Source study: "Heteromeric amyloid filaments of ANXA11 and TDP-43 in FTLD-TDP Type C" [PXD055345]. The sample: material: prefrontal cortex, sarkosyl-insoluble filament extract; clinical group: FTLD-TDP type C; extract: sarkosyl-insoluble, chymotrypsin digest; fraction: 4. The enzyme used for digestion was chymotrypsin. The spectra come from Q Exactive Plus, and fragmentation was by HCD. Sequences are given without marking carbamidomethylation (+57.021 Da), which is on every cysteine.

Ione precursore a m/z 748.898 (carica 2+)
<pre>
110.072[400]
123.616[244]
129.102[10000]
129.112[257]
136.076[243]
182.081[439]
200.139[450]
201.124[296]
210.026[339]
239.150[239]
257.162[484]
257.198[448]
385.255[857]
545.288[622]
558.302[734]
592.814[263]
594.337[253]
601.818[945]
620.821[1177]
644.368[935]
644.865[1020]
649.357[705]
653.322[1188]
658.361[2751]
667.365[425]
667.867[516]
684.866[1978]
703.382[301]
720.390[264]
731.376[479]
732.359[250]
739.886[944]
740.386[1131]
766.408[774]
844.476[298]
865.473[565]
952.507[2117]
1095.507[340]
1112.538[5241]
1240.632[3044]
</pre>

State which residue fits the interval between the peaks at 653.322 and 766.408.
The match is leucine or isoleucine (L/I): gap 113.086, residue mass 113.084.

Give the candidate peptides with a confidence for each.
* GAKKCSVIRDSLY | confident

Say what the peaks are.
129.11,imm(R)
136.08,imm(Y)
182.08,y1
200.14,int AK
201.12,int SL
239.15,b3-H2O
257.16,b3
257.20,int KK
385.26,b4
545.29,b5
558.30,b10(2+)
592.81,b11-H2O(2+)
601.82,b11(2+)
620.82,y10(2+)
649.36,b12-H2O(2+)
653.32,y5
658.36,b12(2+)
684.87,y11(2+)
720.39,y12(2+)
739.89,precursor-H2O(2+)
740.39,precursor-NH3(2+)
766.41,y6
844.48,b8
865.47,y7
952.51,y8
1095.51,y9-NH3
1112.54,y9
1240.63,y10